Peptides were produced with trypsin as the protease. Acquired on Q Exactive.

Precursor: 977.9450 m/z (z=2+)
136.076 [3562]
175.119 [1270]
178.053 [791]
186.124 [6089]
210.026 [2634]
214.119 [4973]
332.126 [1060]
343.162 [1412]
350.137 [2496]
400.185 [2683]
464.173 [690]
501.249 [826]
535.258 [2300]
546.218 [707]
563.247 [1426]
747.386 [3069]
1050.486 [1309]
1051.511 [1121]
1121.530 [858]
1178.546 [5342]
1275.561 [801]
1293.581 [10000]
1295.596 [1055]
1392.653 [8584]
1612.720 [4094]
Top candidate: NVEGYVN[Deamidated]GATSDFVYYR - high
Modifications: deamidation on N7 | Calculated mass: 1953.8745 Da | Share of listed intensity explained: 88% | Bond coverage: 11 of 16 | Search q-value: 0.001 | Observed mass: 1953.875 Da | Order not fixed by the main ion series: N1-V2, T10-D12, F13-V14
Explained peaks:
175.119 y(1)
501.249 y(3)
747.386 y(5)
1050.486 y(8)
1121.530 y(9)
1178.546 y(10)
1293.581 y(11)
1392.653 y(12)
1612.720 y(14)
214.119 b(2)
343.162 b(3)
400.185 b(4)
563.247 b(5)
1275.561 y(11)-H2O
546.218 b(5)-NH3
186.124 a(2)
332.126 int. EGY-H2O
350.137 int. EGY
136.076 immonium Y